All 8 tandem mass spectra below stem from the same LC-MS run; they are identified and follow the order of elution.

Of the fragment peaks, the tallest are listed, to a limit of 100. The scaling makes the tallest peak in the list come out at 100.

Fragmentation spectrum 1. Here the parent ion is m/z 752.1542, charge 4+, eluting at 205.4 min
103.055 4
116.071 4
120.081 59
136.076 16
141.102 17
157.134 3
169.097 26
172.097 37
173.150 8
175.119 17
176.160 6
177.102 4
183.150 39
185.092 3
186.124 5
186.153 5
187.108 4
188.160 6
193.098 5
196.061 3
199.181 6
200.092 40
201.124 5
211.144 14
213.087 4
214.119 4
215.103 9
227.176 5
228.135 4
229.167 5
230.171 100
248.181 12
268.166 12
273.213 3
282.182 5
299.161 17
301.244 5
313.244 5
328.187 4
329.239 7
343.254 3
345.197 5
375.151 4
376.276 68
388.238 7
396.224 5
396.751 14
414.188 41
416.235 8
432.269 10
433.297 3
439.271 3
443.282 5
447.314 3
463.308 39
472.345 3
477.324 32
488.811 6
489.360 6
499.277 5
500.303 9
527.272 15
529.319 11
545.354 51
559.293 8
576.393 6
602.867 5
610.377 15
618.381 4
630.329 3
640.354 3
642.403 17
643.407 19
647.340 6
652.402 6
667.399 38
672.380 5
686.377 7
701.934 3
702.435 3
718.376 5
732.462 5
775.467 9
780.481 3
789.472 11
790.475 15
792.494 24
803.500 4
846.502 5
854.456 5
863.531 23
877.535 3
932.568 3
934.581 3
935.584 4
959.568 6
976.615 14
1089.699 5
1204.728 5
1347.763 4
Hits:
1. (+229.16)-VNGM(+15.99)VGDC(+57.02)K(+229.16)PLGYFDPLGFSK(+229.16) isolated at M+1	almost certain, 99%
Cleavages seen: 11 of 20 | Observed mass: 3004.588 Da (M+1 peak)
Peak assignments: 120.08: Imm-F, 136.08: Imm-Y, 230.17: cleaved tag, 268.17: int PLG, 301.24: a1, 329.24: b1, 376.28: y1, 439.27: y6^2, 443.28: b2, 463.31: y2, 500.30: b3, 610.38: y3, 647.34: b4, 667.40: y4, 718.38: b9^2, 780.48: y5, 854.46: b7-64, 877.54: y6

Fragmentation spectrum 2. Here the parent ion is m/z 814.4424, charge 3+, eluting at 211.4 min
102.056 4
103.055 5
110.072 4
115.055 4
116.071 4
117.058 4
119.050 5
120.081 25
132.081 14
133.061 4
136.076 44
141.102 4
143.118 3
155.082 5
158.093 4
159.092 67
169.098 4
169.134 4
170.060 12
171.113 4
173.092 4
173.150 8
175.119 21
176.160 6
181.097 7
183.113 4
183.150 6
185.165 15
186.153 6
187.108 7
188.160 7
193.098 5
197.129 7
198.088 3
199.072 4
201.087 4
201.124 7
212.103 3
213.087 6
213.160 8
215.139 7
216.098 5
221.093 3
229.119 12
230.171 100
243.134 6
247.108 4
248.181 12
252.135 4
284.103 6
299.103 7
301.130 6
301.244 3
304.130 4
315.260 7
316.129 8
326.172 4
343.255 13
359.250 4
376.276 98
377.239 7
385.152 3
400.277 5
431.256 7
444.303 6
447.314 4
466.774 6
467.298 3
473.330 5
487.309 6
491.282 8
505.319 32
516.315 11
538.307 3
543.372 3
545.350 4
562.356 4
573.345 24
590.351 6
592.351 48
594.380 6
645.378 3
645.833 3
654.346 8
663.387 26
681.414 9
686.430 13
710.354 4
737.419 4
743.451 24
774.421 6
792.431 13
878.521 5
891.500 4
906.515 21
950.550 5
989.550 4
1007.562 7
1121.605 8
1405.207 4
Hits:
1. (+229.16)-LTELGYTNWELVEASEK(+229.16) isolated at M+1	almost certain, 99%
Cleavages seen: 14 of 16 | Observed mass: 2440.305 Da (M+1 peak)
Peak assignments: 102.06: Imm-E, 136.08: Imm-Y, 143.12: int LG-28, 159.09: Imm-W, 171.11: int LG, 173.09: int EA-28, 185.17: int LV-28, 193.10: int GY-28, 198.09: int TN-18, 201.09: int EA, 201.12: int VE-28, 213.16: int LV, 215.14: int EL-28, 216.10: int TN, 221.09: int GY, 229.12: int VE, 230.17: cleaved tag, 243.13: int EL, 301.13: int NW, 315.26: a1, 316.13: int WE, 343.26: b1, 359.25: y1-17, 376.28: y1, 444.30: b2, 487.31: y2-18, 505.32: y2, 545.35: a3, 573.35: b3, 592.35: y3, 645.38: y4-18, 663.39: y4, 686.43: b4, 743.45: b5, 774.42: y5-18, 792.43: y5, 878.52: a6, 891.50: y6, 906.52: b6, 989.55: b7-18, 1007.56: b7, 1121.61: b8

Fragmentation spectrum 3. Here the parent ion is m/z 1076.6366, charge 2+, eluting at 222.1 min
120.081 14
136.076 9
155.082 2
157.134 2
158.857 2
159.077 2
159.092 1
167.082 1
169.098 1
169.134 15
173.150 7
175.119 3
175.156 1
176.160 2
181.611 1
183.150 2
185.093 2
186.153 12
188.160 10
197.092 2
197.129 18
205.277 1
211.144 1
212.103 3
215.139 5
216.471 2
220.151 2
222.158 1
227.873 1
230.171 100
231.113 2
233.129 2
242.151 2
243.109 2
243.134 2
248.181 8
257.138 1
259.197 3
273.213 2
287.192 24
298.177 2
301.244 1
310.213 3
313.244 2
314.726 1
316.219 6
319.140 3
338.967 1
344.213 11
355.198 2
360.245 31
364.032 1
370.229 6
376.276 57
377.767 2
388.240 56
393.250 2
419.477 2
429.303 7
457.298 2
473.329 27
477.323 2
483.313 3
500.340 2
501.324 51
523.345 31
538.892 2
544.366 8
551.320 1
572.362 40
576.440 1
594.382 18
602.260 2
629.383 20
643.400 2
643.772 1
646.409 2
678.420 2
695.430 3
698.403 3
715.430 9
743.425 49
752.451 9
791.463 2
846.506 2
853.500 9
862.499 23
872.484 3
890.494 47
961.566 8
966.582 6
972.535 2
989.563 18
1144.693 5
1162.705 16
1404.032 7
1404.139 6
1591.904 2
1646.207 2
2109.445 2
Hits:
1. (+229.16)-GTLAGNFVPVLTGTAFK(+229.16) isolated at M+1	almost certain, 99%
Cleavages seen: 15 of 16 | Observed mass: 2151.259 Da (M+1 peak)
Peak assignments: 120.08: Imm-F, 159.08: int TG, 169.13: int VP-28, 197.13: int VP, 215.14: int TL, 230.17: cleaved tag, 242.15: int LAG, 243.11: int AGN, 259.20: a1, 287.19: b1, 310.21: int PVL, 319.14: int GNF, 360.25: a2, 370.23: b2-18, 376.28: y1, 388.24: b2, 473.33: a3, 483.31: b3-18, 501.32: b3, 523.35: y2, 544.37: a4, 572.36: b4, 594.38: y3, 629.38: b5, 695.43: y4, 715.43: a6, 743.43: b6, 752.45: y5, 853.50: y6, 862.50: a7, 872.48: b7-18, 890.49: b7, 961.57: a8, 966.58: y7, 972.54: b8-17, 989.56: b8, 1144.69: y9-18, 1162.71: y9

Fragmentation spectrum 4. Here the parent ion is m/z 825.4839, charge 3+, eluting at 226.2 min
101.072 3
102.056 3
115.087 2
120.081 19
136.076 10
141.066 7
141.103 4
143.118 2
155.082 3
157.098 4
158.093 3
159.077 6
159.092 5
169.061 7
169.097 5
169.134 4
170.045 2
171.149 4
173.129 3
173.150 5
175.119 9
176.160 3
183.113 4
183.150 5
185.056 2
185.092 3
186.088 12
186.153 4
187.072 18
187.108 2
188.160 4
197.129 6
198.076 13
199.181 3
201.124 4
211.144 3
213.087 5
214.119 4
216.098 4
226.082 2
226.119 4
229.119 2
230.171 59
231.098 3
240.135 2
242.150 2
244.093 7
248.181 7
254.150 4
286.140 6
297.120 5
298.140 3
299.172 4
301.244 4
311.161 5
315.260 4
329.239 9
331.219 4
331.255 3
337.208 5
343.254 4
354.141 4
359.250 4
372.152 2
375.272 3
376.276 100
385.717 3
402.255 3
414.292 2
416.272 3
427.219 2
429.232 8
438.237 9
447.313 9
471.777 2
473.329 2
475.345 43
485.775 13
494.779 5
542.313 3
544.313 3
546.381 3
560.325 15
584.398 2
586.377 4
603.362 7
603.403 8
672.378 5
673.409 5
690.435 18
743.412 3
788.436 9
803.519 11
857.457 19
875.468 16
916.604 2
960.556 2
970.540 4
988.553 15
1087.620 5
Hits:
1. (+229.16)-VSSGLDSLVVGEGQILSQVK(+229.16) isolated at M+1	almost certain, 99%
Cleavages seen: 14 of 19 | Observed mass: 2473.430 Da (M+1 peak)
Peak assignments: 101.07: Imm-Q, 102.06: Imm-E, 157.10: int VG, 158.09: int GQ-28, 159.08: int GE-28, 169.06: int GE-18, 173.13: int SL-28, 183.11: int SL-18, 186.09: int GQ, 187.07: int GE, 201.12: int SL, 216.10: int SQ, 226.08: int GEG-18, 229.12: int LD, 230.17: cleaved tag, 242.15: int QI, 244.09: int GEG, 286.14: int GLD, 299.17: int GQI, 301.24: a1, 329.24: b1, 337.21: y4-17^2, 359.25: y1-17, 372.15: int GEGQ, 376.28: y1, 416.27: b2, 429.23: int LDSL, 475.35: y2, 542.31: b4-18, 560.33: b4, 586.38: y3-17, 603.40: y3, 673.41: b5, 690.44: y4, 788.44: b6, 803.52: y5, 857.46: b7-18, 875.47: b7, 916.60: y6, 960.56: a8, 970.54: b8-18, 988.55: b8, 1087.62: b9

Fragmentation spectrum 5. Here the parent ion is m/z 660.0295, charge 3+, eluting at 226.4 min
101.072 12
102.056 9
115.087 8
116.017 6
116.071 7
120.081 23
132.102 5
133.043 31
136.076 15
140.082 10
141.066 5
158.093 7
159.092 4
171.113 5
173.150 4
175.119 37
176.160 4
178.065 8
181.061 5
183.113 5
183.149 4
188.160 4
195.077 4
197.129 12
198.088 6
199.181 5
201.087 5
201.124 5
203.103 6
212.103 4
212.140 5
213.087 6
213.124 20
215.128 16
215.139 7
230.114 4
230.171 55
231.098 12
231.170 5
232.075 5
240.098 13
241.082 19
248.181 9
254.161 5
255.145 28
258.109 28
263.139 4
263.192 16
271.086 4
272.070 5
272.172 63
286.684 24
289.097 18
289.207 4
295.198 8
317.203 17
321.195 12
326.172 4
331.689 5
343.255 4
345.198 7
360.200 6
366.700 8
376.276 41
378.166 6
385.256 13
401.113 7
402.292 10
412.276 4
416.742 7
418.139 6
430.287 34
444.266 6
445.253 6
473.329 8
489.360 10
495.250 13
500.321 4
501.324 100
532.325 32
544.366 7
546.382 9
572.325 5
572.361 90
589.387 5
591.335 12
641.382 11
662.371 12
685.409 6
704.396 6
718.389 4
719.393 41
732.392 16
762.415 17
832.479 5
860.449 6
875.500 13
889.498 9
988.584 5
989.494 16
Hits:
1. (+229.16)-SLAAC(+57.02)QELLTEFLPR isolated at M+1	almost certain, 99%
Cleavages seen: 13 of 14 | Observed mass: 1977.067 Da (M+1 peak)
Peak assignments: 101.07: Imm-Q, 102.06: Imm-E, 120.08: Imm-F, 133.04: Imm-C(cam), 158.09: y1-17, 175.12: y1, 197.13: int LT-18, 203.10: int TE-28, 213.09: int TE-18, 215.14: int LT, 230.11: int QE-28, 230.17: cleaved tag, 231.10: int TE, 232.08: int AC(+57.02), 240.10: int QE-18, 254.16: y2-18, 255.15: y2-17, 258.11: int QE, 272.17: y2, 289.10: int C(+57.02)Q, 289.21: a1, 317.20: b1, 378.17: int TEF, 385.26: y3, 402.29: a2, 412.28: b2-18, 418.14: int C(+57.02)QE, 430.29: b2, 473.33: a3, 501.32: b3, 532.33: y4, 544.37: a4, 572.36: b4, 704.40: a5, 732.39: b5, 762.42: y6, 860.45: b6, 875.50: y7, 988.58: y8, 989.49: b7

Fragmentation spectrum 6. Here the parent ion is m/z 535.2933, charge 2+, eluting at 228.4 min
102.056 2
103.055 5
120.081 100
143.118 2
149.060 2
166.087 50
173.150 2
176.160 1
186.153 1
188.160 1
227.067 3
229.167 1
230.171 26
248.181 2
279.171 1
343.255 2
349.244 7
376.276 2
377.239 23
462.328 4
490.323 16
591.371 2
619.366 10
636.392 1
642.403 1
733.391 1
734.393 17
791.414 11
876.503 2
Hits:
1. (+229.16)-FLEDGLF	almost certain, 99%
Cleavages seen: 6 of 6 | Observed mass: 1068.572 Da
Peak assignments: 102.06: Imm-E, 120.08: Imm-F, 166.09: y1, 230.17: cleaved tag, 279.17: y2, 349.24: a1, 377.24: b1, 462.33: a2, 490.32: b2, 591.37: a3, 619.37: b3, 734.39: b4, 791.41: b5

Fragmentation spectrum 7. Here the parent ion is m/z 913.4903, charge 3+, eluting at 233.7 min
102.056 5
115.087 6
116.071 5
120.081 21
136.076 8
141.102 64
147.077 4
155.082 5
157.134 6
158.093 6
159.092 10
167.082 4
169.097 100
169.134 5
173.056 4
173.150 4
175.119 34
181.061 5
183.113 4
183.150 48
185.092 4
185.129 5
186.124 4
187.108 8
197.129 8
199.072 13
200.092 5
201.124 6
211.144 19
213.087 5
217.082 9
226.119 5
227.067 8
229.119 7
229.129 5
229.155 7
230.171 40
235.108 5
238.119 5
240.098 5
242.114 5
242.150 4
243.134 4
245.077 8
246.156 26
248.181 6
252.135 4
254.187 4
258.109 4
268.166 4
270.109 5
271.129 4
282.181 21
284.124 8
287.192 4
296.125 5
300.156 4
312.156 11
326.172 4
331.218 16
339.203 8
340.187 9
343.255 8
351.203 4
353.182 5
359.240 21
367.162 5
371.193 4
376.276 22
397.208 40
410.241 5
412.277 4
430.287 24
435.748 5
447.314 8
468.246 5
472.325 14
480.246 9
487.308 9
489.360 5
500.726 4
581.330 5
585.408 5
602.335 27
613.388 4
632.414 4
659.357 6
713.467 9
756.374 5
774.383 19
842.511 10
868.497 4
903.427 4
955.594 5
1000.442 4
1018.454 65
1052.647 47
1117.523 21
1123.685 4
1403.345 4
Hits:
1. (+229.16)-TVGDGDEDVPALDTAPIEQLLLAR isolated at M+1	almost certain, 99%
Cleavages seen: 19 of 23 | Observed mass: 2737.449 Da (M+1 peak)
Peak assignments: 102.06: Imm-E, 158.09: y1-17, 175.12: y1, 229.13: y2-17, 230.17: cleaved tag, 246.16: y2, 268.17: int VPA, 282.18: int PAL, 300.16: int ALD, 312.16: int DVP, 331.22: b1, 340.19: int PIE, 353.18: int IEQ-18, 359.24: y3, 371.19: int IEQ, 397.21: int PALD, 412.28: b2-18, 430.29: b2, 468.25: int PIEQ, 472.33: y4, 487.31: b3, 581.33: int PIEQL, 585.41: y5, 602.34: b4, 659.36: b5, 713.47: y6, 756.37: b6-18, 774.38: b6, 842.51: y7, 903.43: b7, 955.59: y8, 1000.44: b8-18, 1018.45: b8, 1052.65: y9, 1117.52: b9, 1123.69: y10

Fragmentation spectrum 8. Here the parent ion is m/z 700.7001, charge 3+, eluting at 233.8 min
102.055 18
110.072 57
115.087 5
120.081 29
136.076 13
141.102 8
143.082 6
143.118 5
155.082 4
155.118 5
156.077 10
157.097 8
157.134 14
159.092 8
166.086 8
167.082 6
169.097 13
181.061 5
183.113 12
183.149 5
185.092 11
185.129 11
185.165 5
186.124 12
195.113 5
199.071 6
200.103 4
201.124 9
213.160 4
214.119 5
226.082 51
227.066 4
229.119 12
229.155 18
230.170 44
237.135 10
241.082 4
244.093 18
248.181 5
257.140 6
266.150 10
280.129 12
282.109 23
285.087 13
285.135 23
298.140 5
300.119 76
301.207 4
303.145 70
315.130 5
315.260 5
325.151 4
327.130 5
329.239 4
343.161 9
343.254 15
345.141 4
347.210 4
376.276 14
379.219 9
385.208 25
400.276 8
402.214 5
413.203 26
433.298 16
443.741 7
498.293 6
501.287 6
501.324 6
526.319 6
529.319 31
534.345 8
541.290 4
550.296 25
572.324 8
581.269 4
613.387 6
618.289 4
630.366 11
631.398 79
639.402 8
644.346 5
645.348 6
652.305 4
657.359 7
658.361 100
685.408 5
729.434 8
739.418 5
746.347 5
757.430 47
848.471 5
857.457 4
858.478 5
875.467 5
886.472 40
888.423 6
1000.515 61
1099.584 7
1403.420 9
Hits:
1. (+229.16)-LGEEVENVLAAGADTVHF	almost certain, 99%
Cleavages seen: 14 of 17 | Observed mass: 2099.078 Da
Peak assignments: 102.06: Imm-E, 110.07: Imm-H, 120.08: Imm-F, 166.09: y1, 200.10: int AAG, 230.17: cleaved tag, 244.09: int GAD, 285.14: y2-18, 303.15: y2, 315.13: int AGAD, 315.26: a1, 325.15: int VEN-18, 343.16: int VEN, 343.25: b1, 345.14: int GADT, 400.28: b2, 402.21: y3, 501.32: a3, 529.32: b3, 618.29: y5, 630.37: a4, 658.36: b4, 729.43: a5, 739.42: b5-18, 746.35: y7, 757.43: b5, 858.48: a6, 886.47: b6, 888.42: y9, 1000.52: b7, 1099.58: b8

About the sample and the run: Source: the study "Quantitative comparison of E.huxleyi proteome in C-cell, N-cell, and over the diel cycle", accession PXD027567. The material is from Emiliania huxleyi. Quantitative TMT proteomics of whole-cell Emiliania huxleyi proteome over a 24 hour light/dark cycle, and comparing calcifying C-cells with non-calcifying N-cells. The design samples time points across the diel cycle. Proteins were cut into peptides with trypsin. MS2 spectra: HCD, acquired on Q Exactive HF.